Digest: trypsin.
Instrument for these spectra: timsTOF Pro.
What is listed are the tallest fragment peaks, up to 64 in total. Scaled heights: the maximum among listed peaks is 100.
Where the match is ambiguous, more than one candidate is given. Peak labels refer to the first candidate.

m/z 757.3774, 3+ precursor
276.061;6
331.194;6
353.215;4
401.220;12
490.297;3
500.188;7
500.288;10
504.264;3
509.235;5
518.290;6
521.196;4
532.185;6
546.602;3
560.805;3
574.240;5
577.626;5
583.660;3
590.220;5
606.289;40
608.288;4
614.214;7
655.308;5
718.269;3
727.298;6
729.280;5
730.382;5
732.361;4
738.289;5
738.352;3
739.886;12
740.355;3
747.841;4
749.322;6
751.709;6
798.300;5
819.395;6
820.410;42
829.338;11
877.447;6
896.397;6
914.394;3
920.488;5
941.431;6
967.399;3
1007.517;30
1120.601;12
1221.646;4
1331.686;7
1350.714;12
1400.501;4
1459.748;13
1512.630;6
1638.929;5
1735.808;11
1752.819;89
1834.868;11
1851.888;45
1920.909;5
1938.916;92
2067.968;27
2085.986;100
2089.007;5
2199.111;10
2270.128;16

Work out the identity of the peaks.
331.194 (y3-H2O); 401.220 (b4-H2O); 490.297 (a5); 500.288 (b5-H2O); 504.264 (y9 2+); 509.235 (y4); 518.290 (b5); 560.805 (y10 2+); 606.289 (y5); 730.382 (y13-H2O 2+); 819.395 (y14 2+); 920.488 (y8); 1007.517 (y9); 1120.601 (y10); 1221.646 (y11); 1331.686 (y12-H2O); 1459.748 (y13-H2O); 1735.808 (y15-NH3); 1752.819 (y15); 1834.868 (y16-NH3); 1851.888 (y16); 1920.909 (y17-H2O); 1938.916 (y17); 2067.968 (y18-H2O); 2085.986 (y18)

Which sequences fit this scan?
ALFSVDC[Carbamidomethyl]QQTISVSKPC[Carbamidomethyl]TTK
ID confidence: confident

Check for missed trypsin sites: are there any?
The peptide contains none.

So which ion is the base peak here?
The identity of the m/z 2085.986 peak is y18: the last 18 residues (FSVDCQQTISVSKPCTTK), charge 1+.